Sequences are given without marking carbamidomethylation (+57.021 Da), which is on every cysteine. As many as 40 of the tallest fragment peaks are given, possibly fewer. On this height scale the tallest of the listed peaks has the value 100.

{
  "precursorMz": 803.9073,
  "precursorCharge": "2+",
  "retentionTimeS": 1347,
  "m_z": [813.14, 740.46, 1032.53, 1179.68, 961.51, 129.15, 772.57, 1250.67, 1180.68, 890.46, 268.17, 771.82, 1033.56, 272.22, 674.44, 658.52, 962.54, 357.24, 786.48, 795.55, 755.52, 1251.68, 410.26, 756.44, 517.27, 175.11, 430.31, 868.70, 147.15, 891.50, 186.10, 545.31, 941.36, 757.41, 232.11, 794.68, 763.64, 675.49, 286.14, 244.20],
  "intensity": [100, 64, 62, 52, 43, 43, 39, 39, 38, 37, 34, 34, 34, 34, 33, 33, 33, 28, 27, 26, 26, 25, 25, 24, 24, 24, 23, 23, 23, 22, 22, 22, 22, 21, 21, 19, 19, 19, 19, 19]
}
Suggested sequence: ATIAAFAASEGHAHPR (confidence 0.99)
Modified residues: none
Formula: C70H107N23O21
Backbone bonds with an ion: 9 of 15
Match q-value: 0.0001
From protein: Protein lin-7 homolog (A0A913Y0U6)
Location: 78-93
Protein's organism: Exaiptasia diaphana
Neutral mass: 1605.800 Da
Interpreted peaks:
m/z 175.11: y1
m/z 268.17: b3-18
m/z 272.22: y2
m/z 286.14: b3
m/z 357.24: b4
m/z 410.26: b5-18
m/z 674.44: y6
m/z 675.49: y6 isotope
m/z 786.48: b9-18
m/z 890.46: y8
m/z 891.50: y8 isotope
m/z 961.51: y9
m/z 962.54: y9 isotope
m/z 1032.53: y10
m/z 1033.56: y10 isotope
m/z 1179.68: y11
m/z 1180.68: y11 isotope
m/z 1250.67: y12
m/z 1251.68: y12 isotope

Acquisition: The sample was taken from Exaiptasia diaphana. Digestion protease: trypsin. Fragmentation by HCD; spectra measured on Orbitrap Fusion Lumos. The fragment scans are low resolution (about ±0.5 m/z).